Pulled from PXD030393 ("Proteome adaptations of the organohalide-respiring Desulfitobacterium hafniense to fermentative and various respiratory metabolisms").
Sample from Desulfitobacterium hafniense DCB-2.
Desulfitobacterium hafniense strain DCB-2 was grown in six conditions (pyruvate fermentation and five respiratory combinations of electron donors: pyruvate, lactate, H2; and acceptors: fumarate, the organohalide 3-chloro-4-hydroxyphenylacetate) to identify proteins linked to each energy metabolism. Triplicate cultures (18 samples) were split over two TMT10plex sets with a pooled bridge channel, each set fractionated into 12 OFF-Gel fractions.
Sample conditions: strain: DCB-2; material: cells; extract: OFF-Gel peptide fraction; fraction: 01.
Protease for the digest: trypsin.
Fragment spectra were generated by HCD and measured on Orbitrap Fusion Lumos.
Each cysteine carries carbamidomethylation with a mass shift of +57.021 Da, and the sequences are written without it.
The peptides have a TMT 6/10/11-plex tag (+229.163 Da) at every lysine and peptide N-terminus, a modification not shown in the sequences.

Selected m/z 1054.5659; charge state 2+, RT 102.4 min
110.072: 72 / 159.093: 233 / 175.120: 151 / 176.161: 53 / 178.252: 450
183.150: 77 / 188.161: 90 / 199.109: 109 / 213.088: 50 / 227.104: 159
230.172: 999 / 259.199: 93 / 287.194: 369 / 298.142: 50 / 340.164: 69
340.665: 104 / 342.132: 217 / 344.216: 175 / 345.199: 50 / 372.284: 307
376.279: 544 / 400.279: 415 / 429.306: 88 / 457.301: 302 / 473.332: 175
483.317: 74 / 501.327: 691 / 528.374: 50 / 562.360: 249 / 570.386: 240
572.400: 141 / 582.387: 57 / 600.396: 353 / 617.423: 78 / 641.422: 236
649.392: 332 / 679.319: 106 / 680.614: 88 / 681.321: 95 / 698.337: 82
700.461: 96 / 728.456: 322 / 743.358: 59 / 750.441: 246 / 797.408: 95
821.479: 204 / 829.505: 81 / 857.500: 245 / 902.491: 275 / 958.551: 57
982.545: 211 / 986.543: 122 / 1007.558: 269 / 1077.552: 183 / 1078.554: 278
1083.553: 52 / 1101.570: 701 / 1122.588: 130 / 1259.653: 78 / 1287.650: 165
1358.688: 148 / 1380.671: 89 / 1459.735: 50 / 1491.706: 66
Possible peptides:
#1 GLTVQEEDWATSWK, probability 99%
Modified residues: only the fixed ones; Elemental formula: C90[13C]8H148N20[15N]2O29; Monoisotopic mass: 2107.0992 Da; Precursor mass error: +8.6 ppm; Explained intensity: 65%; Backbone bonds with an ion: 13 of 13; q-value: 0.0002; Species: Desulfitobacterium hafniense; Neutral mass: 2107.117 Da; Residues whose order the peaks leave open: none
What each peak is:
159.093,imm(W)
230.172,whole tag
259.199,a1
287.194,b1
372.284,a2
376.279,y1
400.279,b2
473.332,a3
483.317,b3-H2O
501.327,b3
562.360,y2
572.400,a4
582.387,b4-H2O
600.396,b4
649.392,y3
700.461,a5
728.456,b5
750.441,y4
821.479,y5
829.505,a6
857.500,b6
958.551,a7
986.543,b7
1007.558,y6
1083.553,b8-H2O
1101.570,b8
1122.588,y7
1259.653,a9
1287.650,b9
1358.688,b10
1380.671,y9
1459.735,b11
1491.706,y10-NH3